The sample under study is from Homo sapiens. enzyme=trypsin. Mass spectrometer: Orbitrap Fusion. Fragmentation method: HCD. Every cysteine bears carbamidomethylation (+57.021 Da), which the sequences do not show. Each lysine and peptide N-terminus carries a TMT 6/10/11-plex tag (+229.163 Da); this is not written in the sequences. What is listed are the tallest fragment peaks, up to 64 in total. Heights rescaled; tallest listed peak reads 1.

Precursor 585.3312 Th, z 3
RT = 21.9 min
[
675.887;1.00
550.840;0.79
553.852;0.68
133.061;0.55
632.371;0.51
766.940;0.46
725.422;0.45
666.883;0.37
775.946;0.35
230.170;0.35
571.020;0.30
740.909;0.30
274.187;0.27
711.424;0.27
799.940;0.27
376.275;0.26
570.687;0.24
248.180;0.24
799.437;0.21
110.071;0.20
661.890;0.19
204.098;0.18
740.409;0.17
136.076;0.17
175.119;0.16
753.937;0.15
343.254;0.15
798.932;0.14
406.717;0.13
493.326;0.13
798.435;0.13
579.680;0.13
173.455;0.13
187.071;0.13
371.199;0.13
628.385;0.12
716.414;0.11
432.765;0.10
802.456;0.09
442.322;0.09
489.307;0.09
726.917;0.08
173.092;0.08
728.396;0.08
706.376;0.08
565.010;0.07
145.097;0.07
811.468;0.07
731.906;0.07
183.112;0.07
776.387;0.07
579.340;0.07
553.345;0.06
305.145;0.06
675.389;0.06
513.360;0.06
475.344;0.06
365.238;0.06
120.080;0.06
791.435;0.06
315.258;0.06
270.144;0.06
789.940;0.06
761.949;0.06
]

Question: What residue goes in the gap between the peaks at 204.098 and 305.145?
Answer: Subtraction gives 101.047, which matches the residue mass of threonine (T) (101.048).

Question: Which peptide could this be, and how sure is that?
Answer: IVADKDYSVTAN
Posterior probability: 0.99
Close rivals: n/a

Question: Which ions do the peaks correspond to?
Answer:
133.06  y1
136.08  immonium Y
145.10  TA-CO internal
173.09  TA internal
187.07  y2-NH3
204.10  y2
230.17  whole tag
305.15  y3
315.26  a1
343.25  b1
442.32  b2
493.33  b5²⁺
513.36  b3
550.84  b6²⁺
628.39  b4
632.37  b7²⁺
666.88  b8-H2O²⁺
675.89  b8²⁺
716.41  b9-H2O²⁺
725.42  b9²⁺
766.94  b10-H2O²⁺
775.95  b10²⁺
802.46  b11-H2O²⁺
811.47  b11²⁺